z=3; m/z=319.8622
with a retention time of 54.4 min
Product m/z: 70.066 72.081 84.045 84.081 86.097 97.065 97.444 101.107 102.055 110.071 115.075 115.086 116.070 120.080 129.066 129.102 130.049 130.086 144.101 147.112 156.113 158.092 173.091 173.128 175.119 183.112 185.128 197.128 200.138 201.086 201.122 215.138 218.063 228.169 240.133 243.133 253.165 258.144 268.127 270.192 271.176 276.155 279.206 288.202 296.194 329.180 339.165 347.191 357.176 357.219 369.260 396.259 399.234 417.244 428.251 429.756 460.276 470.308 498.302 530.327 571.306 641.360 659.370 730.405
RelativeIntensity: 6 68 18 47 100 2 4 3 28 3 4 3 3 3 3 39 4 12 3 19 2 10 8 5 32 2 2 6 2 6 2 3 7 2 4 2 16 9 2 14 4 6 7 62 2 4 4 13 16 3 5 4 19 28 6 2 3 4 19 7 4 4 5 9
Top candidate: VKAELELR [high]
Mods: none; Formula: C42H76N12O13; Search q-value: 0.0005; Residues whose order the peaks leave open: none
Peak labels: 72.081 [imm(V)], 84.045 [imm(E-18)], 84.081 [imm(K-17)], 86.097 [imm(L/I)], 101.107 [imm(K)], 102.055 [imm(E)], 158.092 [y1-17], 173.091 [int(AE-28)], 175.119 [y1], 200.138 [int(KA)], 201.086 [int(AE)], 215.138 [int(EL-28)], 228.169 [b2], 243.133 [int(EL)], 288.202 [y2], 329.180 [int(KAE)], 399.234 [y3-18], 417.244 [y3], 428.251 [b4], 429.756 [y7^2], 530.327 [y4], 641.360 [y5-18], 659.370 [y5], 730.405 [y6]
Likely also present: LRVELAEK/3 at m/z 319.86, with 147.112 [y1], 270.192 [b2], 276.155 [y2], 347.191 [y3], 369.260 [b3], 460.276 [y4], 498.302 [b4]

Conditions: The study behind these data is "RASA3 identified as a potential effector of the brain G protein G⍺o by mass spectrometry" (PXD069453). The sample was taken from Mus musculus. The sample: material: whole brain lysate immunoprecipitate; treatment: anti-Gαo IP, GTPγS; dose: 100 µM nucleotide; extract: gel plug in-gel tryptic digest. The proteins had been digested by trypsin. Spectra from Q Exactive Plus, fragmentation method HCD.